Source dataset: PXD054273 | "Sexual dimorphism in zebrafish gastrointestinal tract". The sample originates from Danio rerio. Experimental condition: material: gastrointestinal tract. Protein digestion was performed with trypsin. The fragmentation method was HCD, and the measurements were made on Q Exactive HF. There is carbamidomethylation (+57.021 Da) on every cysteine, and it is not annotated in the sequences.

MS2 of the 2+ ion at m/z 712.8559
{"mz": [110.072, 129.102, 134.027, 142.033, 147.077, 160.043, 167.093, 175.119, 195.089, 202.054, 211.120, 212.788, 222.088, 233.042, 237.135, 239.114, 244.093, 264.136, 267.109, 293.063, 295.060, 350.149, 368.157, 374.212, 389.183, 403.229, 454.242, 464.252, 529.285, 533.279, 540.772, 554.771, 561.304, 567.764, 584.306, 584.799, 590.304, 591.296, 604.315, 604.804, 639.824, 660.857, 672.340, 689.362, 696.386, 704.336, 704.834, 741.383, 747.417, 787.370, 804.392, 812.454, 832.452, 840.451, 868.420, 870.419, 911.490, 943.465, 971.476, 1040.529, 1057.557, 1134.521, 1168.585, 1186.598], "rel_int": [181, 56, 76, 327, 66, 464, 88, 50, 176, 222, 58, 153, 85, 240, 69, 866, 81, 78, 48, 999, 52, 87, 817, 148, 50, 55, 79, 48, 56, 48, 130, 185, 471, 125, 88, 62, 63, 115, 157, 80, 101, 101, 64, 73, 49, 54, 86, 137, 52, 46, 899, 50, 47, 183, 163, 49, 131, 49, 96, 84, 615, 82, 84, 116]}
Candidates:
  THEPQLQHHVAQ, 99%
Modified residues: none
Elemental formula: C61H93N21O19
Explained intensity: 37%
Backbone bonds with an ion: 7 of 11
Protein match: UDP-N-acetylhexosamine pyrophosphorylase (uap1, A0A0R4INK2)
Species: Danio rerio
Peptide ends: one end was not made by the enzyme
Fragment assignments: y1+ = 147.077, y4+ = 454.242, y5+ = 591.296, y7+ = 832.452, y9+ = 1057.557, y9++ = 529.285, y10+ = 1186.598, b2+ = 239.114, b3+ = 368.157, b8+ = 971.476, b9++ = 554.771, b11++ = 639.824, y9-NH3+ = 1040.529, y10-H2O+ = 1168.585, y10-H2O++ = 584.799, b3-H2O+ = 350.149, a2+ = 211.120, p-NH3++ = 704.336, PQLQHH internal = 741.383, immonium H = 110.072, p-NH3++ isotope = 704.834